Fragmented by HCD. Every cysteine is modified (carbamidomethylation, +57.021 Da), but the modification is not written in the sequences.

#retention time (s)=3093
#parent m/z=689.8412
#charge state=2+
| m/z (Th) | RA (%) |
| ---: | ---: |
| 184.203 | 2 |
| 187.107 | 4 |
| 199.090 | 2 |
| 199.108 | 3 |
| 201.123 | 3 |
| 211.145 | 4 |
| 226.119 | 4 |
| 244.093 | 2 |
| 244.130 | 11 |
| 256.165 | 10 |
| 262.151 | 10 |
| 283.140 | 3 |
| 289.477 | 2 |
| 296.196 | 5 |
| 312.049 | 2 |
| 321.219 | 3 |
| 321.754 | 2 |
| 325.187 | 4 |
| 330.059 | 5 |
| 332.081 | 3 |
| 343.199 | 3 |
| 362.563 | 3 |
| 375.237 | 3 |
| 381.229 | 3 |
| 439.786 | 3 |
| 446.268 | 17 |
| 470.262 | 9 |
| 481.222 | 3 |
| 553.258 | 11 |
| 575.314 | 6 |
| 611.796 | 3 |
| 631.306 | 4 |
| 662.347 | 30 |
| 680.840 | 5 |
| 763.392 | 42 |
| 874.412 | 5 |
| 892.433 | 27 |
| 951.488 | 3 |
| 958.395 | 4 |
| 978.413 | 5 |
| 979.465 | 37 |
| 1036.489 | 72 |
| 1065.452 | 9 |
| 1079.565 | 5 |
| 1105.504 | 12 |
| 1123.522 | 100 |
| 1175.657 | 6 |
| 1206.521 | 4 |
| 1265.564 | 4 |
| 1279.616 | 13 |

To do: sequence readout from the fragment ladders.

The precursor sits at m/z 689.8412 with charge 2+, so the neutral mass is 1377.668 Da.

y series, C-terminal end first, starting from the mass of water plus a proton (19.018):
y2 262.151: +243.133 = a mass that would fit D + K, or R + S
y3 375.237: +113.086 = L/I
y4 446.268: +71.031 = A
y5 575.314: +129.046 = E
y6 662.347: +87.033 = S
y7 763.392: +101.045 = T
y8 892.433: +129.041 = E
y9 979.465: +87.032 = S
y10 1036.489: +57.024 = G
y11 1123.522: +87.033 = S
y(n) 1279.616: +156.094 = a mass that would fit R, or G + V
MH+ - last y ion: 99.06 = V

The b-ion series, read from the N-terminus, with a start of 1.007 (one proton):
b(n) 256.165: +255.158 = a mass that would fit R + V
b(n) 343.199: +87.034 = S

So far the sequence reads V[gap 156.094]SGSETSEAL[gap 243.133], with masses in place of the unread parts. L is written for L/I.

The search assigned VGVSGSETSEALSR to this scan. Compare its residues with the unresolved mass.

156.094: GV, 156.090 by calculation
243.133: SR, 243.133 by calculation
Its calculated mass is 1377.674 Da, and the precursor gives 1377.668.

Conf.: almost certain
Marked peaks: y2 +SR 262.151; y3 +L 375.237; y4 +A 446.268; y5 +E 575.314; y6 +S 662.347; y7 +T 763.392; y8 +E 892.433; y9 +S 979.465; y10 +G 1036.489; y11 +S 1123.522; y12++ +V 611.796; y13 +G 1279.616; b3 +VGV 256.165; b4 +S 343.199; y8-H2O 874.412; y11-H2O 1105.504; y11-H2O++ 553.258; y13-H2O++ 631.306; b4-H2O 325.187; prec-H2O++ 680.840; internal VS 187.107; internal LS 201.123; internal GVS-H2O 226.119; internal GVS 244.130